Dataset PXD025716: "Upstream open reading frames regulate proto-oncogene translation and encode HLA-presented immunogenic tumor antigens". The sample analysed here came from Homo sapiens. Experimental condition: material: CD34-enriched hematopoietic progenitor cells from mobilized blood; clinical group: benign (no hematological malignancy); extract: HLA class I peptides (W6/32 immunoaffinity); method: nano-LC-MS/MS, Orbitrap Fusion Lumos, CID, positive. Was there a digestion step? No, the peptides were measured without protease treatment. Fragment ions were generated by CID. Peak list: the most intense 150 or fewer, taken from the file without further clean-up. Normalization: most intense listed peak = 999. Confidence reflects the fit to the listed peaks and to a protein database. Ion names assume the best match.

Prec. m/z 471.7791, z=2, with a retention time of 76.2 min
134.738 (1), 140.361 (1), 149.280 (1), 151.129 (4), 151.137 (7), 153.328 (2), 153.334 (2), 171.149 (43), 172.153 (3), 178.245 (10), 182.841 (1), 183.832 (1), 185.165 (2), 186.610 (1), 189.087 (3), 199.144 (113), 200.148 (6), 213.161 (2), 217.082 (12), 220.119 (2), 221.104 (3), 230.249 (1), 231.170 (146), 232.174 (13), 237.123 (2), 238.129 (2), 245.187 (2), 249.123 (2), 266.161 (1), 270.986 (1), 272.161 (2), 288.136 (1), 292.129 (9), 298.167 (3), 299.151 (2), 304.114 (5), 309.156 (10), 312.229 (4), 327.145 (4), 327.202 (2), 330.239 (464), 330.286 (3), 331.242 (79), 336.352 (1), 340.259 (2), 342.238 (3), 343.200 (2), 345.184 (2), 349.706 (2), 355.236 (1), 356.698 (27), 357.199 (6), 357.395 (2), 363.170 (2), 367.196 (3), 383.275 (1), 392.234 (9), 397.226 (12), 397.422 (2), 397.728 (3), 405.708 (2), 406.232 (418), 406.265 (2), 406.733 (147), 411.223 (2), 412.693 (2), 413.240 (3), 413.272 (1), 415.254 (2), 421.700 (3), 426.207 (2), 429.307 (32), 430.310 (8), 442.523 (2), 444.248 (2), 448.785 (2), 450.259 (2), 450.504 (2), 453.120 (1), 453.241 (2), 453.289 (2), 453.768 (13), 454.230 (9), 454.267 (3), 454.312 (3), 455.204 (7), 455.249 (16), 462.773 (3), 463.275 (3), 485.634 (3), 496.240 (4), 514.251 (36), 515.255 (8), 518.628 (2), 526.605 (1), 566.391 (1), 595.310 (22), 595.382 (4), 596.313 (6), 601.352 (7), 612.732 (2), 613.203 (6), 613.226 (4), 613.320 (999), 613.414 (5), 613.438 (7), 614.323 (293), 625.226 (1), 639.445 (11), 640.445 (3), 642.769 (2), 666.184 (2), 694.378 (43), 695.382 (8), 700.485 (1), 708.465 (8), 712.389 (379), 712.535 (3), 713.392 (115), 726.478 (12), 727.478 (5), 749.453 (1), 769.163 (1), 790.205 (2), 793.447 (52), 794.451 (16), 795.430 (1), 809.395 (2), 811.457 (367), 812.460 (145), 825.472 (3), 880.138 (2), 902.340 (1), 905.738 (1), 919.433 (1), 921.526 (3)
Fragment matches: internal VV-CO = 171.149 | internal VV-CO M+1 = 172.153 | a2 = 189.087 | internal VV = 199.144 | internal VV M+1 = 200.148 | y2-H2O = 213.161 | b2 = 217.082 | y2 = 231.170 | y2 M+1 = 232.174 | b3 = 304.114 | y3-H2O = 312.229 | y3 = 330.239 | y3 M+1 = 331.242 | y4 = 429.307 | y4 M+1 = 430.310 | p-H2O++ = 462.773 | p-H2O++ M+1 = 463.275 | b5-H2O = 496.240 | b5 = 514.251 | b5 M+1 = 515.255 | b6-H2O = 595.310 | b6-H2O M+1 = 596.313 | b6 = 613.320 | b6 M+1 = 614.323 | y6 = 639.445 | y6 M+1 = 640.445 | b7-H2O = 694.378 | b7-H2O M+1 = 695.382 | y7-H2O = 708.465 | b7 = 712.389 | b7 M+1 = 713.392 | y7 = 726.478 | y7 M+1 = 727.478 | b8-H2O = 793.447 | b8-H2O M+1 = 794.451 | b8 = 811.457 | b8 M+1 = 812.460
Top candidate: SESPIVVVL, 99%
Elemental formula: C43H75N9O14
Calculated monoisotopic mass: 941.5433 Da
Backbone bonds with an ion: 6 of 8
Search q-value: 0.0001